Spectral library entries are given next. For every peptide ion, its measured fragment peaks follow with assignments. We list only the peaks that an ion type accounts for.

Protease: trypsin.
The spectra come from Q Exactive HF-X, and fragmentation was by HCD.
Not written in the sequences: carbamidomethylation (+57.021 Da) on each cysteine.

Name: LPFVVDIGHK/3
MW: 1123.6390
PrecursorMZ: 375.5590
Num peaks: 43
110.073 30 imm(H)
120.083 57 imm(F)
129.104 9 y1-H2O+
130.088 9 y1-NH3+
147.115 16 y1+
167.095 10 int GH-CO
183.152 24 a2+
195.090 44 int GH
211.147 23 b2+
217.137 94 int PF-CO
219.153 53 int FV-CO
227.646 48 y4++
245.132 100 int PF
247.148 23 int FV
266.165 13 y2-H2O+
284.176 25 y2+
308.176 9 int IGH
323.188 13 y3-H2O+
334.695 5 y6++
337.864 43 y9+++
341.198 88 y3+
344.202 61 int PFV
358.218 20 b3+
384.229 5 y7++
423.202 7 int DIGH
429.293 14 a4+
436.271 6 y4-H2O+
443.273 12 int PFVV
454.284 58 y4+
457.287 22 b4+
457.763 8 y8++
461.246 6 int FVVD
506.292 25 y9++
551.302 8 y5-H2O+
556.355 5 b5+
558.300 39 int PFVVD
569.312 52 y5+
650.372 7 y6-H2O+
668.382 64 y6+
671.386 13 b6+
749.445 6 y7-H2O+
767.451 53 y7+
914.523 28 y8+
Probability: 0.99

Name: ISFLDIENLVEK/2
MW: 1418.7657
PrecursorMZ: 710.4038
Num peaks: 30
102.057 5 imm(E)
120.083 100 imm(F)
129.104 9 y1-H2O+
130.088 6 y1-NH3+
147.115 12 y1+
173.131 22 a2+
183.116 7 b2-H2O+
201.126 27 b2+
207.116 10 int SF-CO
226.086 7 int EN-H2O
228.136 4 int NL
233.168 26 int FL-CO
235.111 11 int SF
244.096 11 int EN
261.165 12 int FL
330.186 35 b3-H2O+
348.196 14 b3+
357.180 5 int IEN
375.228 10 y3+
376.190 12 int FLD
461.283 4 b4+
536.811 3 y9++
576.307 6 b5+
602.358 11 y5+
731.400 20 y6+
844.487 23 y7+
959.520 65 y8+
1072.600 31 y9+
1219.660 17 y10+
1306.708 13 y11+
Probability: 0.99

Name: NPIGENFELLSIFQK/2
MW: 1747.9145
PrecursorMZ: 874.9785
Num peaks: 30
120.083 31 imm(F)
129.104 21 y1-H2O+
147.115 23 y1+
183.152 28 int PI-CO
184.111 22 a2+
195.079 15 b2-NH3+
201.126 13 int LS
211.147 17 int PI
212.107 46 b2+
258.150 21 y2-NH3+
275.176 22 y2+
276.137 15 int FQ
307.180 31 b3-H2O+
308.165 76 b3-NH3+
325.192 100 b3+
365.188 14 b4-NH3+
382.213 17 b4+
397.212 17 int PIGE
422.246 60 y3+
511.257 13 b5+
535.338 23 y4+
622.365 65 y5+
735.449 28 y6+
817.954 33 y14++
848.530 23 y7+
977.579 32 y8+
1124.658 25 y9+
1238.703 31 y10+
1367.724 16 y11+
1424.762 93 y12+
Probability: 0.99